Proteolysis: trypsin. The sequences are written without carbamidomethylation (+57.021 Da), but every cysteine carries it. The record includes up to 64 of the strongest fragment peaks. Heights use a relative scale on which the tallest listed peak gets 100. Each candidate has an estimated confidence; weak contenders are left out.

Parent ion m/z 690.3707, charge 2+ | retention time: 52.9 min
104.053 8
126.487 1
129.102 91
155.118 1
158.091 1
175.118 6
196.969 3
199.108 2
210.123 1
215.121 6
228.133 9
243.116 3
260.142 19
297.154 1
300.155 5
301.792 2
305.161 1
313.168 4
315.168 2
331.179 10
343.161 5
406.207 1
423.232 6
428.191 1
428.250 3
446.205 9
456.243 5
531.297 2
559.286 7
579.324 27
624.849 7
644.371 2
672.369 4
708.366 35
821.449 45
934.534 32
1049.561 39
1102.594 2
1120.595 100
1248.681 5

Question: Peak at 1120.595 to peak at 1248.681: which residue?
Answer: It works out to 128.086, which fits lysine (K) (residue mass 128.095).

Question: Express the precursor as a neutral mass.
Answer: (m/z − 1.00728) × 2 = 1378.727 Da.

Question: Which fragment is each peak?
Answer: 104.053 imm. M | 158.091 y1-NH3 | 175.118 y1 | 243.116 b2-NH3 | 260.142 b2 | 300.155 internal-ADL | 305.161 y2-NH3 | 313.168 b3-H2O | 331.179 b3 | 406.207 y3-NH3 | 423.232 y3 | 428.191 b4-H2O | 428.250 internal-KADL | 446.205 b4 | 531.297 a5 | 559.286 b5 | 579.324 y5 | 624.849 y11 2+ | 672.369 b6 | 708.366 y6 | 821.449 y7 | 934.534 y8 | 1049.561 y9 | 1102.594 y10-H2O | 1120.595 y10 | 1248.681 y11

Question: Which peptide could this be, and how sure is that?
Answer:
  MKADLLEGVTFR (very high)